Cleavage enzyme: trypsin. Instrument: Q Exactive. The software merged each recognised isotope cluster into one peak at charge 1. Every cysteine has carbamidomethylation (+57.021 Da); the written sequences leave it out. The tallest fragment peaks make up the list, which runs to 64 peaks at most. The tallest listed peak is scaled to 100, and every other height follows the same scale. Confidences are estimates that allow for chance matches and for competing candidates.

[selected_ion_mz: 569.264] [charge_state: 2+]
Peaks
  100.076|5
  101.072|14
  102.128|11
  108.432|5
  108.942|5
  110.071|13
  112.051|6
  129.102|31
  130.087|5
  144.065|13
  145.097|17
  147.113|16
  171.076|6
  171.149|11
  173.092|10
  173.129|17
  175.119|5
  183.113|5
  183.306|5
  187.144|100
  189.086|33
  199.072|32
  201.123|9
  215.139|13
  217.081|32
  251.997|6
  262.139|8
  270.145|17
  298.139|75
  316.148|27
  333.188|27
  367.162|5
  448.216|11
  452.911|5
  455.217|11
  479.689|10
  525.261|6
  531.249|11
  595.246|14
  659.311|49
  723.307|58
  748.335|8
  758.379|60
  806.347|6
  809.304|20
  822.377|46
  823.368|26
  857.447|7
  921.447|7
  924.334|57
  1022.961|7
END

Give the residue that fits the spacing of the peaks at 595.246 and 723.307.
The residue mass of glutamine (Q) is 128.059, which matches the gap of 128.061.

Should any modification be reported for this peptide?
Yes, the peptide has oxidation on M6.

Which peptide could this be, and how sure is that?
DTVVQM[+15.9949]DGTR (prob. 0.99)

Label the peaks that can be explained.
Q immonium = 101.07, y1 = 175.12, a2 = 189.09, b2-H2O = 199.07, b2 = 217.08, b3-H2O = 298.14, b3 = 316.15, y3 = 333.19, y4 = 448.22, b5-H2O = 525.26, y5-CH4SO = 531.25, y5 = 595.25, y6-CH4SO = 659.31, y6 = 723.31, y7-CH4SO = 758.38, y7 = 822.38, y8-CH4SO = 857.45, y8 = 921.45

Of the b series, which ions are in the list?
b2 and b3.

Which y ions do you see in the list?
y1, y3, y4, y5, y6, y7 and y8.

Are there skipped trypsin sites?
Zero.

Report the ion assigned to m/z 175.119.
For m/z 175.119, the assignment is y1: the last residue (R), charge 1+.